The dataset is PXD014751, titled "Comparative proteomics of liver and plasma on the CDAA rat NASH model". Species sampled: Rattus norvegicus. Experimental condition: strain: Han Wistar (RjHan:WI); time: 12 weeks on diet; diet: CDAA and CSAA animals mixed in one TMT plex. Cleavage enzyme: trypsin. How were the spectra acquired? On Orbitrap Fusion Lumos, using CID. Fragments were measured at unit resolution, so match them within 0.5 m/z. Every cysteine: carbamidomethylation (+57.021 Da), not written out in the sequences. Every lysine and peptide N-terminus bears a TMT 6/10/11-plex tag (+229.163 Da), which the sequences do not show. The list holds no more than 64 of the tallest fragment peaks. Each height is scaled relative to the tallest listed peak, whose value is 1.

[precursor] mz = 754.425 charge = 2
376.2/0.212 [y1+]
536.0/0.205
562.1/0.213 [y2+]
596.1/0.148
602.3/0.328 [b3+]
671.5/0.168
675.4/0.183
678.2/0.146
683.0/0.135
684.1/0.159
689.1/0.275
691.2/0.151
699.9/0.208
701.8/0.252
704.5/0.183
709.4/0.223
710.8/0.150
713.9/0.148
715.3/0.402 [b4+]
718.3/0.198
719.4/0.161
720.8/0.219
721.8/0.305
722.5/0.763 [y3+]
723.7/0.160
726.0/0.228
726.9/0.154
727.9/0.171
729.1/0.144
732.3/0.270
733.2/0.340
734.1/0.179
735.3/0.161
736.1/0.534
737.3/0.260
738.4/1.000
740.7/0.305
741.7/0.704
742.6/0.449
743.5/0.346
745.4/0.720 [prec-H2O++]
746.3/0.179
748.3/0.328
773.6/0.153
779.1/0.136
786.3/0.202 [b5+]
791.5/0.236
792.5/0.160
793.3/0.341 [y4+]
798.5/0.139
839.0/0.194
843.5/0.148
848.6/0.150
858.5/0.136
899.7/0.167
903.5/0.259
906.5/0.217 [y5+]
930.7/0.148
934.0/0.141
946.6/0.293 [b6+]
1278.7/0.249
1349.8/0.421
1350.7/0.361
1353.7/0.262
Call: PFQIACWK
Probability correct: 98%
Mods: only the fixed ones
Elemental formula: C66[13C]8H112N14[15N]2O15S
Monoisotopic mass: 1506.8423 Da
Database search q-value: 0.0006
Protein match: 4-trimethylaminobutyraldehyde dehydrogenase (Aldh9a1, Q9JLJ3)
Location: 159-166
Organism: Rattus norvegicus
Measured neutral mass: 1506.835 Da
Residues whose order the peaks leave open: P1-Q3